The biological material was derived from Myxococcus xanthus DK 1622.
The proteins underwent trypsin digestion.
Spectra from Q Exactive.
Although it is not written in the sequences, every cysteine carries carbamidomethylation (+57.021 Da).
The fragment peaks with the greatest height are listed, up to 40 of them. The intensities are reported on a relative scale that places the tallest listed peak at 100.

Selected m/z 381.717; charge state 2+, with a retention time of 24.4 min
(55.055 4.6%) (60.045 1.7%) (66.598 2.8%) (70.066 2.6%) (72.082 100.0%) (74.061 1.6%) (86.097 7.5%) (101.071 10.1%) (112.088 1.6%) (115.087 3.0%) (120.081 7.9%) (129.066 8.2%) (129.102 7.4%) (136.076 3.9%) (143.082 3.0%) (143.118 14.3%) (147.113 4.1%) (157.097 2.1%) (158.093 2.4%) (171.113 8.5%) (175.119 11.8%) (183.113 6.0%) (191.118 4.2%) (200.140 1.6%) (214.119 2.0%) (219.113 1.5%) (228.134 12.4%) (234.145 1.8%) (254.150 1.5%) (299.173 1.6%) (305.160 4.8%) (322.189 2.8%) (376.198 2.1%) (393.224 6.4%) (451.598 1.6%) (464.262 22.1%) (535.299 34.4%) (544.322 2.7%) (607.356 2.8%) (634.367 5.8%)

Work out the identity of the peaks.
m/z 175.119: y1
m/z 322.189: y2
m/z 393.224: y3
m/z 464.262: y4
m/z 535.299: y5
m/z 634.367: y6
m/z 129.066: b2
m/z 228.134: b3
m/z 299.173: b4
m/z 158.093: y1-NH3
m/z 305.160: y2-NH3
m/z 376.198: y3-NH3
m/z 101.071: a2
m/z 200.140: a3
m/z 115.087: int AA-CO
m/z 143.082: int AA
m/z 143.118: int AV-CO
m/z 171.113: int AV
m/z 191.118: int AF-CO
m/z 214.119: int AAA
m/z 219.113: int AF
m/z 72.082: imm V
m/z 112.088: imm R-NH3
m/z 120.081: imm F

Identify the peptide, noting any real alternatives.
GAVAAAFR
Estimated confidence: 0.99
Also possible: -

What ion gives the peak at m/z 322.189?
m/z 322.189 is y2: the last 2 residues (FR), charge 1+.

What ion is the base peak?
At m/z 72.082 the ion is imm V, which denotes the immonium ion of valine.

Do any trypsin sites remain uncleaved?
No missed cleavages.